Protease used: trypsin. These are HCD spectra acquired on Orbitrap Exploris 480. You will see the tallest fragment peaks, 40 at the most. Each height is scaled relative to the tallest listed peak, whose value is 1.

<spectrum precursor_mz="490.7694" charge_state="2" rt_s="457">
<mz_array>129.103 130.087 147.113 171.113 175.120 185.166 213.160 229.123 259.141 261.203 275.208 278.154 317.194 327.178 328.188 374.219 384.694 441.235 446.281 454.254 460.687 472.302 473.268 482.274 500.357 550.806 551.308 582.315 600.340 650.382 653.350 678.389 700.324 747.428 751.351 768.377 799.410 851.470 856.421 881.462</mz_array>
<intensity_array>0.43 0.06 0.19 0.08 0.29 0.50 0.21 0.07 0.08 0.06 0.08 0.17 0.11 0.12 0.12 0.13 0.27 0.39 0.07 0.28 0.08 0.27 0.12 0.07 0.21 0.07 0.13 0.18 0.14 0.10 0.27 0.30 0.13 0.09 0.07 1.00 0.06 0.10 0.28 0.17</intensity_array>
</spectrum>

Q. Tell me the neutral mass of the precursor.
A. 979.524 Da; that is (m/z − 1.00728) times 2.

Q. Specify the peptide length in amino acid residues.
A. A total of 9 residues.

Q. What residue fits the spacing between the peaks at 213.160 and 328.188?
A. The spacing comes out at 115.028. That corresponds to aspartate (D), residue mass 115.027.

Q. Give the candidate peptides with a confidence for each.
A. VLDAQHAAR (confidence 99%)

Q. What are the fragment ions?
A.
175.120	y1
185.166	a2
213.160	b2
317.194	y3
327.178	y6(2+)
328.188	b3
384.694	y7(2+)
441.235	y8(2+)
454.254	y4
582.315	y5
653.350	y6
751.351	y7-NH3
768.377	y7
881.462	y8

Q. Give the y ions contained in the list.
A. y1, y3, y4, y5, y6, y7 and y8.

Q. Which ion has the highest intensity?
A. The peak at m/z 768.377 is assigned to y7, which represents the last 7 residues (DAQHAAR), charge 1+.

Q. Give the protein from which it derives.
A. HD domain protein (DVU_2551, Q728Q2, Nitratidesulfovibrio vulgaris), residues 368 to 376.

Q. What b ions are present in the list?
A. b2 and b3.